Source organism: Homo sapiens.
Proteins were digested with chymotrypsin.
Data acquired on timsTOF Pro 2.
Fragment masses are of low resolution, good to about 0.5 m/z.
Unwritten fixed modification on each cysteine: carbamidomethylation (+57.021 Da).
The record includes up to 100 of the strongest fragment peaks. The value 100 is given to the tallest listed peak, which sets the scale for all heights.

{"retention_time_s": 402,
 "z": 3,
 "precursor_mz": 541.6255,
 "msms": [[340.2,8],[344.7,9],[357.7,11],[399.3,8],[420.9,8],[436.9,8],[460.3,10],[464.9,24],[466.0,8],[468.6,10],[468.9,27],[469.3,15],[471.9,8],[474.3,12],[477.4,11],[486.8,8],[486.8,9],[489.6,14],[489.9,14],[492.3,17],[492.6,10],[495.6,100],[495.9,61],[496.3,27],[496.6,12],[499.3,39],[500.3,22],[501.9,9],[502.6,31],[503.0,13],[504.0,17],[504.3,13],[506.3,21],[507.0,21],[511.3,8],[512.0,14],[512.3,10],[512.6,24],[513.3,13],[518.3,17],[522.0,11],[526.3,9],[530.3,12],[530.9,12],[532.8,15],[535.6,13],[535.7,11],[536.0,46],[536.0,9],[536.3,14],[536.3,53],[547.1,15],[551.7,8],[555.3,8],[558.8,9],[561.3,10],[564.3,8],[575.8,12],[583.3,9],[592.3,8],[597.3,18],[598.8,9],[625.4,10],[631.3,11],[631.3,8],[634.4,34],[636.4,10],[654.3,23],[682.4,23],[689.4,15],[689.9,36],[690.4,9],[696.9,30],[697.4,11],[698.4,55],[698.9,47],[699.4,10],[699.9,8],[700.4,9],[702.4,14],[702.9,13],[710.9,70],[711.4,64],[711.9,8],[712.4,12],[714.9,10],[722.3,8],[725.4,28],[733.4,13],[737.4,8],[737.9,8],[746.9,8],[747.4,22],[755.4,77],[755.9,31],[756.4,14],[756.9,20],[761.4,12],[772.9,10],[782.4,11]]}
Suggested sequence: LNQEKAEKGREHIA
Estimated confidence: 99%
Mass error: +0.6 ppm; Matched intensity: 18%; Cleavages seen: 8 of 13; From protein: Secretogranin-2 (SCG2, P13521); Organism: Homo sapiens; Termini: one end was not made by the enzyme; Order taken from the database: E4-K8, I13-A14
Fragment ions: 340.2 (y3) | 469.3 (y4) | 536.0 (precursor-H2O+++) | 625.4 (y5) | 634.4 (y11++) | 682.4 (y6) | 698.4 (y12++) | 710.9 (b12++) | 755.4 (y13++)